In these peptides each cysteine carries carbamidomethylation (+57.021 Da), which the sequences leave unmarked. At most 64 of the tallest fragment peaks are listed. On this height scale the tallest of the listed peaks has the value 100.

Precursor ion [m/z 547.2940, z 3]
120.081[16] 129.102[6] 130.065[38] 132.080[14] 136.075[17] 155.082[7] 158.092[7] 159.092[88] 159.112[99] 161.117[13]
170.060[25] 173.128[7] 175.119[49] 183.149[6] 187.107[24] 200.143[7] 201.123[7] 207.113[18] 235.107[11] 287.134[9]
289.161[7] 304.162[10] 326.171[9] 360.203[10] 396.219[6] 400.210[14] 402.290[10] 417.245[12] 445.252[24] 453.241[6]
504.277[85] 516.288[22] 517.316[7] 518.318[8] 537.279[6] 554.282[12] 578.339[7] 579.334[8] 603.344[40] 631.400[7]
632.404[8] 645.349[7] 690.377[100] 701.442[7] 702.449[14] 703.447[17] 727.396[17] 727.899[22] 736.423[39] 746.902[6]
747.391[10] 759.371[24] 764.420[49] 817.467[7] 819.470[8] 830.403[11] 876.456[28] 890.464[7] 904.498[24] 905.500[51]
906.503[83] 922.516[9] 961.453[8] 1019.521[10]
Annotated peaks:
* 690.38 = y6
* 159.11 = int(SV-CO)
* 159.09 = immonium W
* 504.28 = y4
* 175.12 = y1
* 764.42 = b7
* 603.34 = y5
* 736.42 = a7
* 876.46 = y7
* 187.11 = int(SV)
* 727.90 = y13 2+ M+1
* 727.40 = y13 2+
* 400.21 = b3
* 554.28 = b5
* 417.25 = y3
* 1019.52 = b9-H2O
* 747.39 = b7-NH3
* 304.16 = y2
* 287.13 = y2-NH3
* 326.17 = b6 2+
* 155.08 = int(PG)
* 201.12 = int(SI)
* 173.13 = int(SI-CO)
* 158.09 = y1-NH3
Ranking:
- WGRPGPLWSVSIER (prob. 99%)
Modifications: none
Calculated mass: 1638.8631 Da
Precursor mass error: -1.8 ppm
Share of listed intensity explained: 56%
Backbone bonds with an ion: 11 of 13
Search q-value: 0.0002
Observed mass: 1638.860 Da
Stretches of unproven order: G2-R3, P4-G5
Probable co-eluting peptide: AYLYGLMAGGEAGVNR [z=3] - b2 235.11, y2 289.16, y4 445.25, y5 516.29, y8 759.37, y9 830.40, y10 961.45

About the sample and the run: The sample material stems from Mycobacterium tuberculosis TBR27. Recorded for this sample: material: inner membrane domain fraction; medium: Middlebrook 7H9 with OADC. The digesting enzyme was trypsin. Which instrument? Q Exactive.